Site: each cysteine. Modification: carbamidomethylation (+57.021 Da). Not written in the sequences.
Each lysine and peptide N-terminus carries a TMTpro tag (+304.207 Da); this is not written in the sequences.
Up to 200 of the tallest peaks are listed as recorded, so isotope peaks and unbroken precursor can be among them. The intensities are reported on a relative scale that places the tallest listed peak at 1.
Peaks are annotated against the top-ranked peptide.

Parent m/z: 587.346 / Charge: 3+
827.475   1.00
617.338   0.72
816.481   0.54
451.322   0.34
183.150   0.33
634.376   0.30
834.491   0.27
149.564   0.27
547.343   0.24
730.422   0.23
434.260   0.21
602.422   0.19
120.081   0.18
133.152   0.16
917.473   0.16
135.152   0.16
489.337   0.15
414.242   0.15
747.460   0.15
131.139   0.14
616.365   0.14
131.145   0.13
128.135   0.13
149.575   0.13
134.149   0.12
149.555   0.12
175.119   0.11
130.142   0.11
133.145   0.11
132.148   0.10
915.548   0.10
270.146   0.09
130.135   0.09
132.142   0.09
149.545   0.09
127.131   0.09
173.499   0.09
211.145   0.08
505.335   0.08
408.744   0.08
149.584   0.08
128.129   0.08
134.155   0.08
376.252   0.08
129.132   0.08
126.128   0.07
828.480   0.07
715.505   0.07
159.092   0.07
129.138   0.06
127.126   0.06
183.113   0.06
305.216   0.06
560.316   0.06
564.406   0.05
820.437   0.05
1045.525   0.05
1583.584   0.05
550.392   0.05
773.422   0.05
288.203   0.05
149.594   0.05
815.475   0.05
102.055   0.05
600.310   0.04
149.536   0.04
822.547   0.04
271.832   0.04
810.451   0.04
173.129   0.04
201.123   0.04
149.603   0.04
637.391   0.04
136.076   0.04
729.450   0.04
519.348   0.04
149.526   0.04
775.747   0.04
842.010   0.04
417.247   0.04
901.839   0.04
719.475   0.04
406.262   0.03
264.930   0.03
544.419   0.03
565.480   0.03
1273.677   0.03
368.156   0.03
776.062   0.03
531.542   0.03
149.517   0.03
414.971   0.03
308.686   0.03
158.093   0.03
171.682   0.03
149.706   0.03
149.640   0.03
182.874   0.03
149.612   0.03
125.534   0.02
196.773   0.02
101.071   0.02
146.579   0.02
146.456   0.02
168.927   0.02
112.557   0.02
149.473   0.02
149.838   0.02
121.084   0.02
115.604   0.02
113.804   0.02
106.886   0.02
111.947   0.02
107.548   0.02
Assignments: 175.119 is y1, 288.203 is y2, 560.316 is y6, 617.338 is y7, 730.422 is y8, 827.475 is y9, 414.242 is y9^2, 434.260 is b1, 547.343 is b2, 634.376 is b3, 747.460 is b4, 834.491 is b5, 158.093 is y1-17, 600.310 is y7-17, 810.451 is y9-17, 616.365 is b3-18, 729.450 is b4-18, 816.481 is b5-18, 915.548 is b6-18, 406.262 is a1, 519.348 is a2, 173.129 is internal IS-28, 183.113 is internal IS-18, 183.150 is internal PI-28, 201.123 is internal IS, 211.145 is internal PI, 102.055 is immonium E, 305.216 is cleaved tag, 126.128 is tag reporter, 127.126 is tag reporter, 127.131 is tag reporter, 128.129 is tag reporter, 128.135 is tag reporter, 129.132 is tag reporter, 129.138 is tag reporter, 130.135 is tag reporter, 130.142 is tag reporter, 131.139 is tag reporter, 131.145 is tag reporter, 132.142 is tag reporter, 132.148 is tag reporter, 133.145 is tag reporter, 133.152 is tag reporter, 134.149 is tag reporter, 134.155 is tag reporter, 135.152 is tag reporter, 828.480 is y9 iso1
Peptide call: EISLSVPIGGGASLR (confidence 99%)
Mods: only the fixed ones
Formula: C71[13C]7H135N19[15N]2O24
Intensity explained: 64%
Cleavages seen: 11 of 14
Taxon: Mus musculus
Stretches of unproven order: G10-S13

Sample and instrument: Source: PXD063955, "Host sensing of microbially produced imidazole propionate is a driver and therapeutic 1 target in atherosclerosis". Sample species: Mus musculus. Digestion enzyme: trypsin. Instrument = Orbitrap Fusion; fragmentation = HCD.